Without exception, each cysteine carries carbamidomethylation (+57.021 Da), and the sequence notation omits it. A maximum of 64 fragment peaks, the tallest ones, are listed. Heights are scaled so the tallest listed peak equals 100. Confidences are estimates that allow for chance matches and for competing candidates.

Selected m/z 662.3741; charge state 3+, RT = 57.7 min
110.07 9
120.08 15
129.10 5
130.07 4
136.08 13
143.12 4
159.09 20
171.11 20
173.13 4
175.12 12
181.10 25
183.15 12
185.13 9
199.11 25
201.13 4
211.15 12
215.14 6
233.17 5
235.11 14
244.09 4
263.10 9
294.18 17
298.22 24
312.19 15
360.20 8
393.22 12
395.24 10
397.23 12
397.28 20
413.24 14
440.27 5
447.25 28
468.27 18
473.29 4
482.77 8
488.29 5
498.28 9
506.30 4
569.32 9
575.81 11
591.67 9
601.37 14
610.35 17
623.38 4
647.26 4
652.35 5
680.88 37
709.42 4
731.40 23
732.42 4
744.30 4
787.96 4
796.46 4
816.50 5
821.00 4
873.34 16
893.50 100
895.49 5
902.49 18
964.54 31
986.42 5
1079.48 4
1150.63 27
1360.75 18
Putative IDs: {"[Acetyl]-GLPTITPLWAPSVHIGQR": "99%"}
Calculated monoisotopic mass: 1984.0894 Da
Mass error: +5.6 ppm
Source protein: Astacin-like metalloendopeptidase (ASTL, Q6HA08)
Protein's organism: Homo sapiens
Neutral mass: 1984.100 Da
Order taken from the database: G1-L2, P3-T4, P7-L8, G16-Q17
Peak identities:
y8: 893.50
y12++: 680.88
y9: 964.54
y8++: 447.25
y10: 1150.63
internal-PT: 199.11
internal-PT-H2O: 181.10
y13++: 731.40
internal-IG: 171.11
immonium W: 159.09
y12: 1360.75
internal-PLWA: 468.27
y5: 610.35
internal-LPT-H2O: 294.18
internal-LPT: 312.19
internal-PTIT: 413.24
y1: 175.12
internal-PLW: 397.23
internal-LP-CO: 183.15
b4-H2O: 393.22
internal-LP: 211.15
y10++: 575.81
immonium H: 110.07
a2: 185.13
y16+++: 591.67
y9++: 482.77
y3: 360.20
internal-TI: 215.14
internal-PLWAPS: 652.35
b5-H2O: 506.30
internal-PTITPL: 623.38
y6: 709.42
y7: 796.46
y4: 473.29
y14++: 787.96
internal-IG-CO: 143.12

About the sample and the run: The material is from Homo sapiens. Digestion protease: trypsin. The experiment used HCD for fragmentation.